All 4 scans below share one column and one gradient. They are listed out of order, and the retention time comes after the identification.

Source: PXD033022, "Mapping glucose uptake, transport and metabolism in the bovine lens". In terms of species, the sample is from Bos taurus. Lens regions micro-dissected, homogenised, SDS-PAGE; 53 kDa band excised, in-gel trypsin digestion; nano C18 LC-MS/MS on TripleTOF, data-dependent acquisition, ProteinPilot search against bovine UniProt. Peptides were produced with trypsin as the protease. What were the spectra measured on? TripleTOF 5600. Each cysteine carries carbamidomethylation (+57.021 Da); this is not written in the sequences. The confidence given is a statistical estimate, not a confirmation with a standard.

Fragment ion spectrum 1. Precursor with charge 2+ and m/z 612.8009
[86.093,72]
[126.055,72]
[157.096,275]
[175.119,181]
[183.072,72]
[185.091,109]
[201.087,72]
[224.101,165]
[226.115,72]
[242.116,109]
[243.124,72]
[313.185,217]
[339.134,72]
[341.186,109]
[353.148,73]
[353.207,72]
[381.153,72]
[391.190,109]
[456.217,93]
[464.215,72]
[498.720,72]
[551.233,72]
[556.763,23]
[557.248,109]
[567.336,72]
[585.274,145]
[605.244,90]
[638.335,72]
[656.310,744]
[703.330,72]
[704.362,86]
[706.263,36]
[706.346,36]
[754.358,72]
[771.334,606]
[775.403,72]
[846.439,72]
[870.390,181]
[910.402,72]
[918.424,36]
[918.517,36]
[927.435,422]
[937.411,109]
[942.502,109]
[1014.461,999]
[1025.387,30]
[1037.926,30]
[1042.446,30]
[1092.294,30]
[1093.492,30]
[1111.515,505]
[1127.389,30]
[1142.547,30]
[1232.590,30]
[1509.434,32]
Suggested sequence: IPSGVDAGHSER
ID confidence: firm
Peak labels:
157.096: internal GV
175.119: y1
185.091: internal PS
381.153: internal DAGH
391.190: y3
464.215: y9++
498.720: y10-H2O++
585.274: y5
656.310: y6
771.334: y7
870.390: y8
910.402: y9-NH3
927.435: y9
1014.461: y10
1093.492: y11-H2O
1111.515: y11
tR = 12.7 min

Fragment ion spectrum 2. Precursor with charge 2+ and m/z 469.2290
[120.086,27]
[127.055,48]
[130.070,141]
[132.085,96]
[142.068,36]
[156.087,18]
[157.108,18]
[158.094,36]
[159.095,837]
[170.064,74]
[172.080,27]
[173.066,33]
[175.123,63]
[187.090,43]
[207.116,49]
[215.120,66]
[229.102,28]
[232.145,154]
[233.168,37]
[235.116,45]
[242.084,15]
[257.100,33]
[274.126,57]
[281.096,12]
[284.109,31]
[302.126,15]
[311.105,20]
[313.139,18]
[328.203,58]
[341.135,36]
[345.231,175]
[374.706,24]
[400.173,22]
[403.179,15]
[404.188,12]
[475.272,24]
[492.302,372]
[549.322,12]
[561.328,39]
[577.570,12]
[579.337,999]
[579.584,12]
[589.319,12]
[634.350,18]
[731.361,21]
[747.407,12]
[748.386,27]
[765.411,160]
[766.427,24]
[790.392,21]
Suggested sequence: GDWSFLGR
ID confidence: good
Peak labels:
157.108: y1-H2O
158.094: y1-NH3
232.145: y2
328.203: y3-NH3
345.231: y3
475.272: y4-NH3
492.302: y4
747.407: y6-H2O
748.386: y6-NH3
765.411: y6
tR = 20.0 min

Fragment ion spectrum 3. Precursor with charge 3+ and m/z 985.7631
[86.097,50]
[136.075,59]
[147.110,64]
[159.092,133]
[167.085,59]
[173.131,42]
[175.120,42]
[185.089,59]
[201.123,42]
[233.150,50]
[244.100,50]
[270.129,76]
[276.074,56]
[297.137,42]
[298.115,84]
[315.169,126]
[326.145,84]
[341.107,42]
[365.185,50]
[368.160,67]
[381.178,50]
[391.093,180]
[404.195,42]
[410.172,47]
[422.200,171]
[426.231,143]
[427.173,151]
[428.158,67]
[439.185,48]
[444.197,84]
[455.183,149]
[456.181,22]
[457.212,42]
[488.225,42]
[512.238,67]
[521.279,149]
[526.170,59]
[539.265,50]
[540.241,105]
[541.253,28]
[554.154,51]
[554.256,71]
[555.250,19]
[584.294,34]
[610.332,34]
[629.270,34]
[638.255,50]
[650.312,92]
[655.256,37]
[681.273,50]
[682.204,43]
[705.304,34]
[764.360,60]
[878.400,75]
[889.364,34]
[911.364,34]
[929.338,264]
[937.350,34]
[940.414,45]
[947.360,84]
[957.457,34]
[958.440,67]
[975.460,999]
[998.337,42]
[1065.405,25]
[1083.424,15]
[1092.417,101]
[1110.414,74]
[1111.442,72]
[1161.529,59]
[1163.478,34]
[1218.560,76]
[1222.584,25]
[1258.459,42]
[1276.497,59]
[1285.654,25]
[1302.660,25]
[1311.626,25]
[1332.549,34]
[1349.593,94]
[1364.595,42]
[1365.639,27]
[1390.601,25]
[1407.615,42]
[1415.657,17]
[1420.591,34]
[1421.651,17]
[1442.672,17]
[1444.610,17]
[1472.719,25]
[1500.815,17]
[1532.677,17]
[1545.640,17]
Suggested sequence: QWEICDDYPSLQAMGWPNNEVGSMK
ID confidence: firm
Peak labels:
86.097: imm L/I
136.075: imm Y
147.110: y1
159.092: imm W
201.123: internal SL
297.137: b2-H2O
298.115: b2-NH3
326.145: internal PNN
365.185: y3
391.093: internal CDD
404.195: y4-H2O
422.200: y4
426.231: internal PSLQ
455.183: internal PNNE
488.225: y9++
521.279: y5
539.265: b4-H2O
540.241: b4-NH3
554.154: internal CDDY
554.256: internal PNNEV
650.312: y6
764.360: y7
878.400: y8
929.338: b7-H2O
947.360: b7
957.457: y9-H2O
958.440: y9-NH3
975.460: y9
1092.417: b8-H2O
1110.414: b8
1161.529: y10
1218.560: y11
1276.497: b10-H2O
1332.549: y12-NH3
1349.593: y12
1407.615: b11
tR = 23.1 min

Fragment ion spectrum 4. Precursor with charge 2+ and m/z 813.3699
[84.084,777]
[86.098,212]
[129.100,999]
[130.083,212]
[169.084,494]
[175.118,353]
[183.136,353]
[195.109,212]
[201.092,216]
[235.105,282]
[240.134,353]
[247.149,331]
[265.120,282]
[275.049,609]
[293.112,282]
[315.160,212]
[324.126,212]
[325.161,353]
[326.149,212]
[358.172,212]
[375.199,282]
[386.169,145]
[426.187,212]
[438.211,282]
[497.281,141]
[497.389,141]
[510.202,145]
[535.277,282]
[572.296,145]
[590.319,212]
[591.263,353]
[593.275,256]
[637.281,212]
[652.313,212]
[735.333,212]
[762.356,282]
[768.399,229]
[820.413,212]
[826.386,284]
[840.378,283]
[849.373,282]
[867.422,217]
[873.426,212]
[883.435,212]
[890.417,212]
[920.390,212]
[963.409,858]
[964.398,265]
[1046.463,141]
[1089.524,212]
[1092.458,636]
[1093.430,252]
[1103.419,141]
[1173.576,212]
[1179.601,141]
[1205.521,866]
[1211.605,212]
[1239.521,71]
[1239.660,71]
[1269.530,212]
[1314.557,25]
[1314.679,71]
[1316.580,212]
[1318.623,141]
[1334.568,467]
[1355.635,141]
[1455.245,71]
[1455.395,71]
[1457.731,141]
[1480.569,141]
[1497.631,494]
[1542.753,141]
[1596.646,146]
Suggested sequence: KYELENEETDAER
ID confidence: firm
Peak labels:
86.098: imm L/I
175.118: y1
358.172: y3-NH3
375.199: y3
591.263: y5
849.373: y7
963.409: y8
1092.458: y9
1205.521: y10
1316.580: y11-H2O
1334.568: y11
1497.631: y12
tR = 14.1 min